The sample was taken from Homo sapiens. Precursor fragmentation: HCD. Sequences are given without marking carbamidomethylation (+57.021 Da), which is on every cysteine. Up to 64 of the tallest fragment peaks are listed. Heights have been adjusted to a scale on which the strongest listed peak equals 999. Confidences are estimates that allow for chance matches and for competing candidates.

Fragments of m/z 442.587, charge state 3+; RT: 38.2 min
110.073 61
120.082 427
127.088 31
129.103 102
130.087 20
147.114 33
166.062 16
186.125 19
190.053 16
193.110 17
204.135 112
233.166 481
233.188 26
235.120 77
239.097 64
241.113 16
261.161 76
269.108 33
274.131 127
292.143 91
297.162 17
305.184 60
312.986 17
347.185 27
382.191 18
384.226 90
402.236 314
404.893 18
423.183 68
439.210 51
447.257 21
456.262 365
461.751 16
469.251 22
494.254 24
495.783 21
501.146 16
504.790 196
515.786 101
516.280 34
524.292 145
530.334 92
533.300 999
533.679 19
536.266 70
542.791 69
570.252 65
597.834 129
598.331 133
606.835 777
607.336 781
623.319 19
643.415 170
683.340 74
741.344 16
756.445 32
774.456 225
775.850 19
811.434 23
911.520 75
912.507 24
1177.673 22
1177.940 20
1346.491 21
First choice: LFGPHMLKPTGK (high, 99%)
Modified residues: none
Formula: C62H100N16O14S
Monoisotopic mass: 1324.7326 Da
Bond coverage: 11 of 11
Species: Homo sapiens
Marked peaks:
y1	147.114
y2	204.135
y3	305.184
y4	402.236
y5	530.334
y6	643.415
y7	774.456
y8	911.520
y8^2	456.262
y9^2	504.790
y10^2	533.300
y11^2	606.835
y11^3	404.893
b2	261.161
b6	683.340
y1-18	129.103
y1-17	130.087
y2-18	186.125
y4-18	384.226
y4-17^2	193.110
y7-18	756.445
y8-18^2	447.257
y9-18^2	495.783
y10-18^2	524.292
y11-18^2	597.834
a2	233.166
int(PH)	235.120
int(HM-28)	241.113
int(HM)	269.108
int(GPH)	292.143
int(HML)	382.191
int(GPHM)	423.183
int(FGPH)	439.210
imm(H)	110.073
imm(F)	120.082
y11-18^2+i	598.331
y11^2+i	607.336